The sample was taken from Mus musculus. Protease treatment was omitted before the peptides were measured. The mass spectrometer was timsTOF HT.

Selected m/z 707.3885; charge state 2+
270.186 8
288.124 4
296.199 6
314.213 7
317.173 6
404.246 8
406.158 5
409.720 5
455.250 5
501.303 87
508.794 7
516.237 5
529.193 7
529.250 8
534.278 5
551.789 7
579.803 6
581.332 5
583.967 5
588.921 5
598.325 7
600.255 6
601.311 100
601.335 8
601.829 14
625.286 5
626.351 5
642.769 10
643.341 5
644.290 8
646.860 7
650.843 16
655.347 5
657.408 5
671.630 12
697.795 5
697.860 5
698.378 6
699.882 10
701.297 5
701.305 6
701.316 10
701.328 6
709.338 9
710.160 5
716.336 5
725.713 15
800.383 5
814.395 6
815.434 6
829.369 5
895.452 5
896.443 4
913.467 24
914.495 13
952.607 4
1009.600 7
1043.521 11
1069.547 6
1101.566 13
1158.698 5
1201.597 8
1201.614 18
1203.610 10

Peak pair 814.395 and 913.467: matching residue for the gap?
The peaks are 99.072 apart, matching valine (V) with residue mass 99.068.

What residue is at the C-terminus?
Lysine (K).

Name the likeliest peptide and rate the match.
{"IVTGEEQGVPKEK": "confident, 99%"}

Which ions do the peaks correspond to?
y11²⁺ 601.311; y4 501.303; b9 913.467; y11 1201.614; y12²⁺ 650.843; y8 914.495; y9 1043.521; y3 404.246; b3 314.213; b8 814.395; precursor-H2O²⁺ 698.378; b3-H2O 296.199; b9-H2O 895.452; b9-NH3 896.443

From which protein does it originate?
Methylmalonyl-CoA mutase, mitochondrial (Mmut, P16332), residues 198 to 210.